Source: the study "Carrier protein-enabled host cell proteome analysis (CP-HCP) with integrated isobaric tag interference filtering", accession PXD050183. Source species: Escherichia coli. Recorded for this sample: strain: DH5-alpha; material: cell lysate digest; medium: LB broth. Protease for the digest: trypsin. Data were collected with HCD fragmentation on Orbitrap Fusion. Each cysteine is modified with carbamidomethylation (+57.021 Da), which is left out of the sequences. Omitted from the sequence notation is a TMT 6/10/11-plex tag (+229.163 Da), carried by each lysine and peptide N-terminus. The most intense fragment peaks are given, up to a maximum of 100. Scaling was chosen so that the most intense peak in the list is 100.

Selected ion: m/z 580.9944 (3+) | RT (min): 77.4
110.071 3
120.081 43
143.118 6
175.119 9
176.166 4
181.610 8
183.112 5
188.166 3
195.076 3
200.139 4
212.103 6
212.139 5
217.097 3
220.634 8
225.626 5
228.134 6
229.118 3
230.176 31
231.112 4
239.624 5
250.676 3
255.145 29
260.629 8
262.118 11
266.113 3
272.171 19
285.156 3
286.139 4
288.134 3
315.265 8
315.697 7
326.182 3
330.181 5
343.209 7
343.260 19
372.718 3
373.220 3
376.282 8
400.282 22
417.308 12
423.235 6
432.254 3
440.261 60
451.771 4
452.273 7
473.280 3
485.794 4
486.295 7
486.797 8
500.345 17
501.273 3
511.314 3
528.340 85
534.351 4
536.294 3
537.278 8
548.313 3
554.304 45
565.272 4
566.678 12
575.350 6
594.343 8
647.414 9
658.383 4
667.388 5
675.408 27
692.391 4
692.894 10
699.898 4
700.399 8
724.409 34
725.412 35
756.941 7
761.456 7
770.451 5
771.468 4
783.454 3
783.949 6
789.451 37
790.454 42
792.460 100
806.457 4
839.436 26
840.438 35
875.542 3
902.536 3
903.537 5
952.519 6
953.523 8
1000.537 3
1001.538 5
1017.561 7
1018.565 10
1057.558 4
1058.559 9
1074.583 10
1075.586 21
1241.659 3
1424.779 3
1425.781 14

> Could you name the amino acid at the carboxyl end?
The residue is arginine (R).

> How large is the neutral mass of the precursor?
From (m/z − 1.00728) × 3 we get 1739.961 Da.

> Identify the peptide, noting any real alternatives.
LGQFNLDGINPAPR
Estimated confidence: 99%
Alternative assignments: n/a

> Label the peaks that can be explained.
y4 at 440.26; y5 at 554.30; immonium F at 120.08; b5 at 789.45; y7 at 724.41; y2-NH3 at 255.15; b4 at 675.41; y8 at 839.44; y2 at 272.17; internal FN at 262.12; b8 at 1074.58; y1 at 175.12; y5-NH3 at 537.28; y4(2+) at 220.63; b7 at 1017.56; y3 at 343.21; internal NL at 228.13; y4-NH3 at 423.24; internal NP at 212.10; y9 at 952.52; y6 at 667.39; internal LDG at 286.14; internal NL-CO at 200.14; b8-NH3 at 1057.56; b6 at 902.54; y3-NH3 at 326.18; b7-NH3 at 1000.54; internal GIN at 285.16; internal LD at 229.12

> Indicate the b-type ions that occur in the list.
b4, b5, b6, b7 and b8.